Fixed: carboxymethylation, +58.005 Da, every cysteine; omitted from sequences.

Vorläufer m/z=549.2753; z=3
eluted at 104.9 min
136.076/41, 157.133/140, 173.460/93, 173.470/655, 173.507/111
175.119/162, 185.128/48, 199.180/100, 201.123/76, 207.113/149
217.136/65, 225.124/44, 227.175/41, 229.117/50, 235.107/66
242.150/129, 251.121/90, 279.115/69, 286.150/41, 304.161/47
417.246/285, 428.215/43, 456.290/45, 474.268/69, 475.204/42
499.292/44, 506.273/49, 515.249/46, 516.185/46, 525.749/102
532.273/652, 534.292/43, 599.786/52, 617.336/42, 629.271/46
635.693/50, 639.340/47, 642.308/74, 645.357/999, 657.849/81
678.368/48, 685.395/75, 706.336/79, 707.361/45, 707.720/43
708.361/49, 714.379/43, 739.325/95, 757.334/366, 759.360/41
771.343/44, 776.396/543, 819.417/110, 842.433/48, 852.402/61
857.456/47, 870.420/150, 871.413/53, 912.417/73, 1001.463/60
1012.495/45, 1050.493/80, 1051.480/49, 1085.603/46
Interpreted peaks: {"y1": 175.119, "y2": 304.161, "y3": 417.246, "y4": 532.273, "y5": 645.357, "y6": 776.396, "b2": 242.150, "b4": 428.215, "b6": 642.308, "b7": 757.334, "b8": 870.420, "b9": 1001.463, "y2-H2O": 286.150, "y4-NH3": 515.249, "b2-NH3": 225.124, "b7-H2O": 739.325, "b8-H2O": 852.402, "internal EV-CO": 201.123, "internal EV": 229.117}
Proposed peptide: LQGEVDDLMLDLER
Match probability: 0.99
Modified residues: none
Formula: C69H116N18O26S
Precursor mass error: +0.7 ppm
Matched intensity: 53%
Cleavages seen: 10 of 13
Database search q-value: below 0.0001
Precursor neutral mass: 1644.804 Da
Residues the ladder does not order: L1-Q2, G3-E4, V5-D6

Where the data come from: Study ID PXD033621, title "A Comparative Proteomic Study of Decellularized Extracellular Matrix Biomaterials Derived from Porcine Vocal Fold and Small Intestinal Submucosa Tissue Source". The sample was sourced from Sus scrofa. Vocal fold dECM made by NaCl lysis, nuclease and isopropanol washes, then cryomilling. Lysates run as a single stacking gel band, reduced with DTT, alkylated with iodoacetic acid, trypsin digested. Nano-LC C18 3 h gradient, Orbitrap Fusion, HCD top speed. Sample conditions: material: vocal fold; treatment: native (not decellularized). Digest: trypsin. Instrument used: Orbitrap Fusion.